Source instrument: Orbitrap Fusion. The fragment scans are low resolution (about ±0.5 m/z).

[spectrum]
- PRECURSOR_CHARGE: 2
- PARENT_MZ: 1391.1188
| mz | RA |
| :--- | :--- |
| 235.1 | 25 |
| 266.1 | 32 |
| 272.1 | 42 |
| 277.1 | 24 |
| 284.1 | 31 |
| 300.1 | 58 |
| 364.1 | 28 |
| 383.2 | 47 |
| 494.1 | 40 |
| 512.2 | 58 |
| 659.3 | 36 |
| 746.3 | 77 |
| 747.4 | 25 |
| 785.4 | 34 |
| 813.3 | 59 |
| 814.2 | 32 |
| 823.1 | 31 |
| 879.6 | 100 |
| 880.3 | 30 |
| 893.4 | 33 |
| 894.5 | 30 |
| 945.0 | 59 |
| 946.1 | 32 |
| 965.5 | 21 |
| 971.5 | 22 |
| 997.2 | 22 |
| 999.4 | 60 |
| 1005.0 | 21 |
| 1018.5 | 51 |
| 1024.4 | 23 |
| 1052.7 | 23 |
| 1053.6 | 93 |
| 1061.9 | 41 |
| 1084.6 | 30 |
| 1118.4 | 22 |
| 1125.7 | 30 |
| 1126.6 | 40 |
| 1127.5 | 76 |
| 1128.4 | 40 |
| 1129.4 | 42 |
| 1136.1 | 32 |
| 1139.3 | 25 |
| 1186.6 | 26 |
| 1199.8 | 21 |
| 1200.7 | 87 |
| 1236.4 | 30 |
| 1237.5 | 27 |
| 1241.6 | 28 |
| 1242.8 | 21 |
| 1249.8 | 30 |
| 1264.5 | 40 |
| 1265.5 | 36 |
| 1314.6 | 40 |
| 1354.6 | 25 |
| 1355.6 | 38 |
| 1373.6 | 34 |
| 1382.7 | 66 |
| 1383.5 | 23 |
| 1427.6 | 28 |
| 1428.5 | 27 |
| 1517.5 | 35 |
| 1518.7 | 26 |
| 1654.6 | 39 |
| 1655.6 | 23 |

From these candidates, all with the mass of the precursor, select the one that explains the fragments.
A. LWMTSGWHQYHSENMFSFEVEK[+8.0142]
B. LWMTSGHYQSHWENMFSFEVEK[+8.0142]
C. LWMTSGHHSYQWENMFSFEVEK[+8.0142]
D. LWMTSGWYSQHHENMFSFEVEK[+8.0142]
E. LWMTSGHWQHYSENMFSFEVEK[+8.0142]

Answer: E

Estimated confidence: very strong, 99%
Ion assignments: 1053.6 y16++, 746.3 y6+, 1127.5 b9+, 999.4 b8+, 945.0 b15++, 813.3 b7+, 300.1 b2+, 512.2 y4+, 1018.5 b16++, 383.2 y3+, 272.1 a2+, 1061.9 b17++, 1264.5 b10+, 1128.4 b9+ isotope, 1654.6 y13+, 659.3 y5+, 1265.5 b10+ isotope, 1517.5 y12+, 893.4 y7+, 814.2 b7+ isotope, 284.1 y2+, 1125.7 y18++, 1241.6 y20++, 1427.6 b11+, 1428.5 b11+ isotope, 1518.7 y12+ isotope, 1354.6 y11+, 747.4 y6+ isotope, 1655.6 y13+ isotope, 1024.4 y8+, 971.5 a8+